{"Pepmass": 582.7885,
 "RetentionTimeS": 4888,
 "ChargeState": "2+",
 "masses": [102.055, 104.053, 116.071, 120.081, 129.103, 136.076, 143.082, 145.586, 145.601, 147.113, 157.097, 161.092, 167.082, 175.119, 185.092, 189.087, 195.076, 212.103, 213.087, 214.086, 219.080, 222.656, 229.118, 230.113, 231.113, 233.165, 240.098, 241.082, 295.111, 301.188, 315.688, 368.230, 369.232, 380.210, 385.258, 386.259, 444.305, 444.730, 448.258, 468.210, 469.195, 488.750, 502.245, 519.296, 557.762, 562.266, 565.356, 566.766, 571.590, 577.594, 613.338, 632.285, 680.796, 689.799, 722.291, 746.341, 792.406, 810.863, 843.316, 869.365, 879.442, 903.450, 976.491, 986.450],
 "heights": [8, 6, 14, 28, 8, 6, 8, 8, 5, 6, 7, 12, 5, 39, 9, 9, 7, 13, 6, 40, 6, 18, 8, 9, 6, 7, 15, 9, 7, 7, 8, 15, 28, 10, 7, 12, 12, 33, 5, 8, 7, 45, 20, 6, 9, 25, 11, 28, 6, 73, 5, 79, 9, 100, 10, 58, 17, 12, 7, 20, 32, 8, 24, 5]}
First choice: STPSC[+57.0215]IAFGPK
How sure: 99%
Modified residues: carbamidomethylation on C5 | Molecular formula: C51H81N13O16S | Calculated mass: 1163.5645 Da | Error: -1.8 ppm | Bond coverage: 7 of 10 | Measured neutral mass: 1163.562 Da
Ions assigned: 120.08 -> imm F, 129.10 -> y_1-H2O, 147.11 -> y_1, 161.09 -> a_2, 189.09 -> b_2, 301.19 -> y_3, 448.26 -> y_4, 488.75 -> y_9++, 519.30 -> y_5, 792.41 -> y_7, 879.44 -> y_8, 976.49 -> y_9

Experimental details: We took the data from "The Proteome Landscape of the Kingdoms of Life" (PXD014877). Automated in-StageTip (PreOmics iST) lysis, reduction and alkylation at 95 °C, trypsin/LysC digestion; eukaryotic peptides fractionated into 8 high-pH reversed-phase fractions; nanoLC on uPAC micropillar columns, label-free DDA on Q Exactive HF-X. Sample details: organism: Gallus gallus; fraction: high-pH fraction 7. Digest: trypsin. These are HCD spectra.